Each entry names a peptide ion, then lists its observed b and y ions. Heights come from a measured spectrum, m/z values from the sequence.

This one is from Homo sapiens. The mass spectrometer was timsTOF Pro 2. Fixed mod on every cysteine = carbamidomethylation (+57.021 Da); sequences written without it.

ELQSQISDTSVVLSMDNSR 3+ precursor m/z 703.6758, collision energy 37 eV
(262.151, 18)[y(2)]  (371.193, 44)[b(3)]  (376.194, 31)[y(3)]  (411.692, 34)[y(7)++]  (458.225, 16)[b(4)]  (461.227, 27)[y(8)++]  (491.221, 56)[y(4)]  (554.277, 23)[y(10)++]  (586.283, 18)[b(5)]  (622.261, 51)[y(5)]
(699.367, 49)[b(6)]  (705.830, 35)[y(13)++]  (709.293, 65)[y(6)]  (786.399, 22)[b(7)]  (822.377, 56)[y(7)]  (901.426, 17)[b(8)]  (921.446, 100)[y(8)]  (1002.474, 14)[b(9)]  (1020.514, 17)[y(9)]  (1089.506, 25)[b(10)]
(1107.546, 15)[y(10)]  (1188.574, 10)[b(11)]  (1208.594, 23)[y(11)]  (1287.643, 14)[b(12)]  (1323.621, 17)[y(12)]  (1410.653, 18)[y(13)]

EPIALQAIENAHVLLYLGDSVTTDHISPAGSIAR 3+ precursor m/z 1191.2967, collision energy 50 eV
(223.640, 8)[y(4)++]  (411.224, 53)[b(4)]  (503.294, 95)[y(5)]  (524.308, 56)[b(5)]  (612.820, 72)[y(12)++]  (652.366, 59)[b(6)]  (723.404, 43)[b(7)]  (756.394, 100)[y(15)++]  (758.416, 64)[y(8)]  (813.908, 83)[y(16)++]
(836.488, 46)[b(8)]  (842.418, 90)[y(17)++]  (871.500, 59)[y(9)]  (965.530, 8)[b(9)]  (1008.559, 52)[y(10)]  (1079.573, 59)[b(10)]  (1123.585, 87)[y(11)]  (1211.640, 22)[y(23)++]  (1282.666, 78)[b(24)++]  (1304.180, 56)[y(25)++]
(1386.738, 36)[b(13)]  (1451.253, 40)[b(27)++]  (1460.762, 50)[y(28)++]  (1524.791, 81)[y(29)++]  (1563.809, 50)[b(30)++]  (1683.830, 47)[y(17)]

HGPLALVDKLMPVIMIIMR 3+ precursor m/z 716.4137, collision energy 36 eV
(405.224, 30)[b(4)]  (419.243, 31)[y(3)]  (466.272, 44)[b(9)++]  (476.262, 19)[b(5)]  (486.790, 34)[y(8)++]  (522.814, 100)[b(10)++]  (532.328, 19)[y(4)]  (588.334, 64)[b(11)++]  (589.346, 36)[b(6)]  (636.860, 30)[b(12)++]
(663.368, 20)[y(5)]  (672.900, 35)[y(11)++]  (686.394, 39)[b(13)++]  (688.414, 24)[b(7)]  (776.452, 15)[y(6)]  (803.441, 39)[b(8)]  (872.008, 18)[y(15)++]  (875.521, 23)[y(7)]  (931.536, 35)[b(9)]  (972.573, 45)[y(8)]
(977.077, 39)[y(17)++]  (1044.620, 17)[b(10)]  (1103.614, 44)[y(9)]  (1175.661, 8)[b(11)]  (1216.698, 21)[y(10)]  (1459.820, 11)[y(12)]